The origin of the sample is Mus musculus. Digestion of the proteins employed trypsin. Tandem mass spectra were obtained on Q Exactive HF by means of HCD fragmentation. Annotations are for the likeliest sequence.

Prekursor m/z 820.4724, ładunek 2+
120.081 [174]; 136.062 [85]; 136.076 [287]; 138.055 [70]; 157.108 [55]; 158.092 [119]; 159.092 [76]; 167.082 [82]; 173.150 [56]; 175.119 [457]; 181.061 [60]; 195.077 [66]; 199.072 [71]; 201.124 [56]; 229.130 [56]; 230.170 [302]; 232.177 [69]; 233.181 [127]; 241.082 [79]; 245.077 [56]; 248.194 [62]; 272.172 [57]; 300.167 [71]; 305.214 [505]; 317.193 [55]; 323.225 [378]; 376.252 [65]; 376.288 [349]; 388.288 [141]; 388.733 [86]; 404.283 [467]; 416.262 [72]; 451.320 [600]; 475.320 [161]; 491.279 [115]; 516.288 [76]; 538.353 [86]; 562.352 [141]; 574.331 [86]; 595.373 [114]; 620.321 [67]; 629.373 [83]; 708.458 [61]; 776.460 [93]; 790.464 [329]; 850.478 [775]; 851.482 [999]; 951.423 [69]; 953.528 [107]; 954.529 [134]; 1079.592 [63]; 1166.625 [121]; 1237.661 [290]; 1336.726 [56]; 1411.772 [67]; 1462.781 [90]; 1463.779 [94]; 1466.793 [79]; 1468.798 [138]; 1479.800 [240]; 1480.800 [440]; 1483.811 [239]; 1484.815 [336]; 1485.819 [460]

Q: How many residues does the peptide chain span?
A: Its length is 13 residues.

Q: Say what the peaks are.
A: 175.119 y1 +R, 317.193 y3 +AA, 416.262 y4 +V, 574.331 y6 +GT, 850.478 y8 +YL, 404.283 b1 +(tmtpro)-V, 475.320 b2 +A, 562.352 b3 +S, 790.464 b5 +LD, 953.528 b6 +Y, 157.108 y1-H2O, 158.092 y1-NH3, 229.130 y2-NH3, 300.167 y3-NH3, 376.288 a1, 136.076 imm. Y, 305.214 cleaved tag

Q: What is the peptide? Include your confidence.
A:
#1 (tmtpro)-VASLDYLGTVAAR - 0.99

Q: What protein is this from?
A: Nipped-B-like protein (Nipbl, Q6KCD5), residues 1601 to 1613.

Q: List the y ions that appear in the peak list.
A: y1, y3, y4, y6 and y8.

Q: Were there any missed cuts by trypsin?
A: There are none.

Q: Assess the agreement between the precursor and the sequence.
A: By calculation the m/z is 820.4706, which means an error of +2.2 ppm.